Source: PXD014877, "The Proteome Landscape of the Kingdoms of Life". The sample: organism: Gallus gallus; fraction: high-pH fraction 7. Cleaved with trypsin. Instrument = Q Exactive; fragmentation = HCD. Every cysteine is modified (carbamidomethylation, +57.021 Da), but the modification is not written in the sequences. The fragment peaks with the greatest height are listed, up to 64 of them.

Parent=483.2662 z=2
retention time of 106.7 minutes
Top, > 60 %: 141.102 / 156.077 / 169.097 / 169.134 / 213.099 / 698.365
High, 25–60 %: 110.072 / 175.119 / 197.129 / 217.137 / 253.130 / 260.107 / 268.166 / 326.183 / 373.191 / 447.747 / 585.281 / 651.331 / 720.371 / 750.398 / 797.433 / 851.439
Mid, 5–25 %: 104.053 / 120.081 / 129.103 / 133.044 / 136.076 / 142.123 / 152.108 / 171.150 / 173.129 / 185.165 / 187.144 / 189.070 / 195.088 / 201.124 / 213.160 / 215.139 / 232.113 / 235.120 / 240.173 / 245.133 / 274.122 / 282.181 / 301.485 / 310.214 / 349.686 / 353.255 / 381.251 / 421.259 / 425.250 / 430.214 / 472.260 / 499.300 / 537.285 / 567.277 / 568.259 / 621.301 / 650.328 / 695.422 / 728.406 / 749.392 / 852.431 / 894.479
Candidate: APVICVLGH
Chance of being right: 0.99
Other candidates: n/a
PTMs: only the fixed ones; Calculated mass: 964.5164 Da; Matched intensity: 65%; Cleavages seen: 8 of 8; Peptide ends: one end was not made by the enzyme
Marked peaks:
- imm(H), 110.072
- imm(C(cam)), 133.044
- a(2), 141.102
- y(1), 156.077
- b(2), 169.097
- internal PV-CO, 169.134
- internal VI-CO, 185.165
- y(2)-H2O, 195.088
- internal PV, 197.129
- y(2), 213.099
- internal VI, 213.160
- internal CV-CO, 232.113
- a(3), 240.173
- internal CV, 260.107
- b(3), 268.166
- internal IC, 274.122
- internal PVI, 310.214
- y(3), 326.183
- y(6)++, 349.686
- a(4), 353.255
- internal VIC, 373.191
- b(4), 381.251
- y(4), 425.250
- internal CVLG, 430.214
- y(8)++, 447.747
- internal VICV, 472.260
- y(5), 585.281
- y(6), 698.365
- y(7), 797.433
- y(8), 894.479